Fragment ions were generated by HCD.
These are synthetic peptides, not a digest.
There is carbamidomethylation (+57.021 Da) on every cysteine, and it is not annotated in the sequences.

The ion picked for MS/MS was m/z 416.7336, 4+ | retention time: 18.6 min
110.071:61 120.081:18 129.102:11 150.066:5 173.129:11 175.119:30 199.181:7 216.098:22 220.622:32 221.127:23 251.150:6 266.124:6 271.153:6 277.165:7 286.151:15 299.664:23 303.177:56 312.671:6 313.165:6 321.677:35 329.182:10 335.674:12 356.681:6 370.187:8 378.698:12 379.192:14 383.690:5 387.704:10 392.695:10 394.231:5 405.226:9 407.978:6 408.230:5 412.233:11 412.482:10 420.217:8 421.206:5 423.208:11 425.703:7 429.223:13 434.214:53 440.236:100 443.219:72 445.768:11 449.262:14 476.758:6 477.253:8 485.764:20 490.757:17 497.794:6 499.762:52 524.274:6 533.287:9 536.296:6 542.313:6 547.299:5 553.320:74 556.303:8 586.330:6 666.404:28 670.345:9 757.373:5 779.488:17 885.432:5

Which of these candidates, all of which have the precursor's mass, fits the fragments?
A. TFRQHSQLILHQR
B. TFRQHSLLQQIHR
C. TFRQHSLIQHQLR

A, TFRQHSQLILHQR. For the b and y ions, the match counts are 19 for A, 11 for B and 11 for C.

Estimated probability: 99%
Peak labels:
* 110.071 = imm. H
* 120.081 = imm. F
* 175.119 = y1
* 216.098 = SQ internal
* 220.622 = y3++
* 221.127 = a2
* 251.150 = LH internal
* 266.124 = QH internal
* 277.165 = y4++
* 286.151 = y2-NH3
* 303.177 = y2
* 329.182 = SQL internal
* 335.674 = b5++
* 370.187 = b6-H2O++
* 379.192 = b6++
* 405.226 = b3
* 412.233 = precursor-H2O++++
* 412.482 = precursor-NH3++++
* 423.208 = y3-NH3
* 434.214 = b7-H2O++
* 440.236 = y3
* 443.219 = b7++
* 445.768 = y7-NH3++
* 490.757 = b8-H2O++
* 497.794 = y8++
* 499.762 = b8++
* 533.287 = b4
* 536.296 = y4-NH3
* 547.299 = b9-H2O++
* 553.320 = y4
* 556.303 = b9++
* 666.404 = y5
* 670.345 = b5
* 757.373 = b6
* 779.488 = y6
* 885.432 = b7